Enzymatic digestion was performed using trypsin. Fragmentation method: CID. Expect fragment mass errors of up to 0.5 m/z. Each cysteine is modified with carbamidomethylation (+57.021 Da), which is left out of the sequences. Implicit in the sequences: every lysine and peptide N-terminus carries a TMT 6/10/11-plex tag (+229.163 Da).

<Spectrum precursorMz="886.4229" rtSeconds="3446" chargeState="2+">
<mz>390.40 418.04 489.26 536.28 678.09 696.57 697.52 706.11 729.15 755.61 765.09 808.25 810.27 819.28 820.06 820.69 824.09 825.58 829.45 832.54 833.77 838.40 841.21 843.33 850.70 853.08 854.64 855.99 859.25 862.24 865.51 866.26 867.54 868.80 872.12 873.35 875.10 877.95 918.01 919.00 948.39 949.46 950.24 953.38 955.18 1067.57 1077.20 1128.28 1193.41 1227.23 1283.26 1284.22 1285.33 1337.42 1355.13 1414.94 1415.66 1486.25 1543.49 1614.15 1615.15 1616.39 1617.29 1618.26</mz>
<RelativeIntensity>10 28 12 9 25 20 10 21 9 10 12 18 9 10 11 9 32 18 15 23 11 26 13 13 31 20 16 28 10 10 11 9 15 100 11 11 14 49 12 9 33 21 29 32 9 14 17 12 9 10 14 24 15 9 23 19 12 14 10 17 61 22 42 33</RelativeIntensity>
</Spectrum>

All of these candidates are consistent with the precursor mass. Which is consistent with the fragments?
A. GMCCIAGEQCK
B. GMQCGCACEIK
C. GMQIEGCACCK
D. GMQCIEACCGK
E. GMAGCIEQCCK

Option E.

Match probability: 0.99
Peak identities:
- 418.04: b2
- 489.26: b3
- 536.28: y2
- 706.11: b5
- 819.28: b6
- 824.09: y4
- 948.39: b7
- 949.46: b7 13C
- 953.38: y5
- 1283.26: y8
- 1337.42: y9-NH3